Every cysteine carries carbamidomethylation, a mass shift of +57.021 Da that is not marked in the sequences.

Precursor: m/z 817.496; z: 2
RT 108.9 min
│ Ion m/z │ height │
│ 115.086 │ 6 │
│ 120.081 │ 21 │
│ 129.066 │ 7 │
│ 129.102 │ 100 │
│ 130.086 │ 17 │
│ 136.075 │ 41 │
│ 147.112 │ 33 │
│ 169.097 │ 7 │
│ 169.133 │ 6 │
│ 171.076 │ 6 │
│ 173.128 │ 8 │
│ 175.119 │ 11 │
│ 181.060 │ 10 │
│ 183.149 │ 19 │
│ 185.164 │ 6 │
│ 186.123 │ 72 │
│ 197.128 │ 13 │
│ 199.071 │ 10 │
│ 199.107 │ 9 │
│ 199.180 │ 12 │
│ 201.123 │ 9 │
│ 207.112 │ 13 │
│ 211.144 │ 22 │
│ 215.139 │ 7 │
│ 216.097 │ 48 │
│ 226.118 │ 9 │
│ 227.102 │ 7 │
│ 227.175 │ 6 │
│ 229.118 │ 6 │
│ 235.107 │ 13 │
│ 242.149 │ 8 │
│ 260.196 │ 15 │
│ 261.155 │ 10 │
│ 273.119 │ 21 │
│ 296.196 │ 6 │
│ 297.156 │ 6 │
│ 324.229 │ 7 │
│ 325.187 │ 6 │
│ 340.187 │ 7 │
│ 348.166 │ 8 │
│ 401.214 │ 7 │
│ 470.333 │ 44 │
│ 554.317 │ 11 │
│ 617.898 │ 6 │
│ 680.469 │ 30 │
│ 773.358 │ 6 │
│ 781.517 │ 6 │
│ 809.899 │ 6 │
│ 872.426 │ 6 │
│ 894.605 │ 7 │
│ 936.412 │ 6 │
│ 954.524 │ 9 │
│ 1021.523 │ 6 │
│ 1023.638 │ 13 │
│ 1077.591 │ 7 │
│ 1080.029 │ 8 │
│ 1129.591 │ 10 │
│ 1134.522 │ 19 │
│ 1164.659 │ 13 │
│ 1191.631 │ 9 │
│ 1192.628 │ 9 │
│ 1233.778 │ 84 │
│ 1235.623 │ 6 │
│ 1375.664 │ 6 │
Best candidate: SQGKPIELTPLPLLK (0.99)
Mods: none | Explained intensity: 49% | Bond coverage: 10 of 14 | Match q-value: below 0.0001 | From protein: Protein phosphatase 2, regulatory subunit B', epsilon isoform b (PPP2R5E, A0A671WY78) | Observed mass: 1632.977 Da | Order not shown by the fragments: S1-Q2, P5-I6, P10-L11, P12-L13
Peaks accounted for: 147.112 is y1; 260.196 is y2; 470.333 is y4; 680.469 is y6; 781.517 is y7; 894.605 is y8; 1023.638 is y9; 1233.778 is y11; 216.097 is b2; 273.119 is b3; 401.214 is b4; 954.524 is b9; 1164.659 is b11; 129.102 is y1-H2O; 130.086 is y1-NH3; 199.071 is b2-NH3; 324.229 is int. LPL; 340.187 is int. PIE; 554.317 is int. PIELT

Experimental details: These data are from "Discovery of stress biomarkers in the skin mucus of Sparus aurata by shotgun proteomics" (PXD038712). Organism(s): Sparus aurata. Experimental condition: material: skin mucus; treatment: hypoxia. Peptides were generated by digestion with trypsin. Instrument | Q Exactive.